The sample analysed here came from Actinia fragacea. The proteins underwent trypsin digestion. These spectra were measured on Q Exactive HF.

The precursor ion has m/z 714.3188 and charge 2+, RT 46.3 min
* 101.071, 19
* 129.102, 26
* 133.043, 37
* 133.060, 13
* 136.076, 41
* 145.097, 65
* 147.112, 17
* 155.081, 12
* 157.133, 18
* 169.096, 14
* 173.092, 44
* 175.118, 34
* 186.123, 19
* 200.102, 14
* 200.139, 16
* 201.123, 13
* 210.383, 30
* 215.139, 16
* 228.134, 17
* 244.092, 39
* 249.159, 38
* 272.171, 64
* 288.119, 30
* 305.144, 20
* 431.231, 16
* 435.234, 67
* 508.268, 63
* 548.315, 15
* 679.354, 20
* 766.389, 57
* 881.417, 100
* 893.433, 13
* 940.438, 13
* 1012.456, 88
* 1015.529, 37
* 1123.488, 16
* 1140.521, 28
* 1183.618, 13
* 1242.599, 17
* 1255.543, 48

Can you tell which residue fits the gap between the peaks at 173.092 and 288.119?
Peak-to-peak difference 115.027; matches aspartate (D), residue mass 115.027.

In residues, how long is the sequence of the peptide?
Length: 12 residues.

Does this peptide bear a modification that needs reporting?
No, none to report.

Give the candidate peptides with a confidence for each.
TADQMDSMIYPR
Confidence: 0.99
Also possible: none

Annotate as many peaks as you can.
{"imm Q": 101.071, "imm Y": 136.076, "a2": 145.097, "b2-H2O": 155.081, "b2": 173.092, "y1": 175.118, "internal DQ": 244.092, "y2": 272.171, "b3": 288.119, "y3": 435.234, "y4": 548.315, "y5": 679.354, "y6": 766.389, "y7": 881.417, "y8": 1012.456, "y9-NH3": 1123.488, "y9": 1140.521, "y10": 1255.543}

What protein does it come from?
beta-N-acetylhexosaminidase (LOC116300354, A0A6P8IC66, Actinia tenebrosa), residues 730 to 741 (not unique: other genes encoding it, 1).

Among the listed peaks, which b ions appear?
b2 and b3.